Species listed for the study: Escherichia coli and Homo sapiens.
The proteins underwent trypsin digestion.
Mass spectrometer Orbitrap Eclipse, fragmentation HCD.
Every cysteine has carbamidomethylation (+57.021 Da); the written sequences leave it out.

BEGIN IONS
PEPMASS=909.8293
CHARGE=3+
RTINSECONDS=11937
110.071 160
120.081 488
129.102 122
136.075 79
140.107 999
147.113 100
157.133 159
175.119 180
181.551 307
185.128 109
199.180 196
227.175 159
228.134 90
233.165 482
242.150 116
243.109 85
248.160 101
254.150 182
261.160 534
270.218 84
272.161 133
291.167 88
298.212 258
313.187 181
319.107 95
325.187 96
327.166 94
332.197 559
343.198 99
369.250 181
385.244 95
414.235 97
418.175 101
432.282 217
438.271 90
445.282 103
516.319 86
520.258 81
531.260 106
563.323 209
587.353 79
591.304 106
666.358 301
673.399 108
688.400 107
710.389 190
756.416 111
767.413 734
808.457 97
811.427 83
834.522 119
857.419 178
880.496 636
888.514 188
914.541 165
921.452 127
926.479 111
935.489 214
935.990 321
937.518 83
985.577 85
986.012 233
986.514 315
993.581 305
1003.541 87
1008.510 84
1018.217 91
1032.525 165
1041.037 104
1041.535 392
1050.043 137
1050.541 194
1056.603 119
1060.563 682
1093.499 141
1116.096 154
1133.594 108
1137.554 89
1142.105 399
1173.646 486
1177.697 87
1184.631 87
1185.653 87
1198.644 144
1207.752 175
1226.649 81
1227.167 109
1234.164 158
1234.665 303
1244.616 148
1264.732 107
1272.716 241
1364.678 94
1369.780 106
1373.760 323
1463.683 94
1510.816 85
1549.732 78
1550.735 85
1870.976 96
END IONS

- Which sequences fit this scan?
  FLALK[Propionyl]QTPDFHTVIGDTVTGLLER
Posterior probability: 90%
Alternatives: n/a

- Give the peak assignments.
  immonium H 110.07
immonium F 120.08
y1 175.12
a2 233.17
internal TGL-H2O 254.15
b2 261.16
internal TGL 272.16
internal LAL 298.21
internal QTP 327.17
b3 332.20
internal ALK[Propionyl] 369.25
internal TGLL 385.24
internal K[Propionyl]QT 414.24
b4 445.28
y5 587.35
y6 688.40
y8 888.51
y17-H2O++ 926.48
y17++ 935.49
y17++ 13C 935.99
y18++ 986.01
y9-NH3 986.51
y9 1003.54
y19-H2O++ 1041.04
y19-NH3++ 1041.54
y19++ 1050.04
y19++ 13C 1050.54
y10 1060.56
y20-NH3++ 1133.59
y20++ 1142.11
y11 1173.65
y21++ 1198.64
y22++ 1234.16
y22++ 13C 1234.67
y12 1272.72
y13 1373.76
y14 1510.82

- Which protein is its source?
  Nucleolar protein 11 (NOL11, Q9H8H0, Homo sapiens), residues 420 to 443.

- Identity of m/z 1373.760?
  m/z 1373.760 = y13; the last 13 residues (TVIGDTVTGLLER), charge 1+.